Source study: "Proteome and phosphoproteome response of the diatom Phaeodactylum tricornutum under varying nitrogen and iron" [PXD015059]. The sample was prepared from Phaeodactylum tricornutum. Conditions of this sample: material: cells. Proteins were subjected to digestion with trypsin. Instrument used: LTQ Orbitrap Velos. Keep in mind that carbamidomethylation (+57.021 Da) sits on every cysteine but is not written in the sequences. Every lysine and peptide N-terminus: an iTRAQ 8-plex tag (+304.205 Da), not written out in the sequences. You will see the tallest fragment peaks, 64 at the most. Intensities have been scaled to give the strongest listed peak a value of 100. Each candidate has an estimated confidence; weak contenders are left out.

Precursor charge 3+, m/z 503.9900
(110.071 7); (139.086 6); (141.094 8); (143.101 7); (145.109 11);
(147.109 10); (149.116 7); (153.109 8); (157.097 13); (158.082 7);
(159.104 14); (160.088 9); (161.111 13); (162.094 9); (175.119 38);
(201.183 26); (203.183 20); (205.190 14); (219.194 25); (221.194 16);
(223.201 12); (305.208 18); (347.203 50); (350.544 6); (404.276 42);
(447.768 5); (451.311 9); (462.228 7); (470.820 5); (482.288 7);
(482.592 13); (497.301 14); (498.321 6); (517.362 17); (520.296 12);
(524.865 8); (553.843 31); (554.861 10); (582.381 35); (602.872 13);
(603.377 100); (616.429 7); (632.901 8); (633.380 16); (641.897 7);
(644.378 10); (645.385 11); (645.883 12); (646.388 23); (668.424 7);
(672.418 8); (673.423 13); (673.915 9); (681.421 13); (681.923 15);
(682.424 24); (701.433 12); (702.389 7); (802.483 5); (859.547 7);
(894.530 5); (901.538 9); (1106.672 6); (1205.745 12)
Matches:
1. VIVKDTAR: very high
Modified residues: only the fixed ones
Theoretical neutral mass: 1508.9500 Da
Precursor mass error: -1.2 ppm
Bond coverage: 7 of 7
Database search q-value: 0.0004
Protein: 6-phosphogluconate dehydrogenase NADP-binding domain-containing protein (PTTT1_LOCUS2294, A0A8J9X0U6)
Residues: 55-62
Measured neutral mass: 1508.948 Da
Order taken from the database: none
Peak assignments:
175.119 y1
347.203 y3
404.276 b1
447.768 y5^2
462.228 y4
497.301 y6^2
498.321 prec-NH3^3
517.362 b2
524.865 b4^2
553.843 y7^2
582.381 b5^2
616.429 b3
632.901 b6^2
668.424 b7^2
894.530 y5
1106.672 y7